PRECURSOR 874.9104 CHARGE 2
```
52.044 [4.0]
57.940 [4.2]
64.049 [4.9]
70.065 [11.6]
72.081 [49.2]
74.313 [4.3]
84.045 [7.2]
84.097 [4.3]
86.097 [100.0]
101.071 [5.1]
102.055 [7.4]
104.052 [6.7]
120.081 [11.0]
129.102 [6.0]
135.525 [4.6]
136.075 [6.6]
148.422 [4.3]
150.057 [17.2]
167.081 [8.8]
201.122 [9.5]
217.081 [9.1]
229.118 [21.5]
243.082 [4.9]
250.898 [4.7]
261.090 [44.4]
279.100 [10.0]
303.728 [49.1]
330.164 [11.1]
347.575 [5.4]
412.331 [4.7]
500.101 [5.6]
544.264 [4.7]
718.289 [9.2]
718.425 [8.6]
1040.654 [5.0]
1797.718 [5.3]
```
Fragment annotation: y1 +M 150.057, y2 +E 279.100, b2 +TD 217.081, b3 +L 330.164, b5 +VD 544.264, y2-H2O 261.090, internal DL-CO 201.122, internal DL 229.118, V immonium 72.081, E-H2O immonium 84.045, L/I immonium 86.097, E immonium 102.055, M immonium 104.052
Rank 1: TDLVDDEELIDLVEM [85%]
Mods: none
Error: -0.6 ppm
Matched intensity: 62%
Bonds covered: 5 of 14
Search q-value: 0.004
From protein: Elongation factor Tu (tuf, A0A3F3H228)
Position in protein: 138-152
Protein's organism: Fructobacillus tropaeoli
Neutral mass: 1747.806 Da
Peptide ends: one end was not made by the enzyme

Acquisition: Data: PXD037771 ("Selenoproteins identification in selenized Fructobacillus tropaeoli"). Sampled organism(s): Fructobacillus tropaeoli. Sample conditions: strain: CRL 2034; material: cell-free extract; medium: MRSf; time: 24 h growth; extract: size-exclusion chromatography selenium peak fraction, trypsin digest. Protease used: trypsin. Fragmentation was carried out by HCD, with Q Exactive HF as the instrument.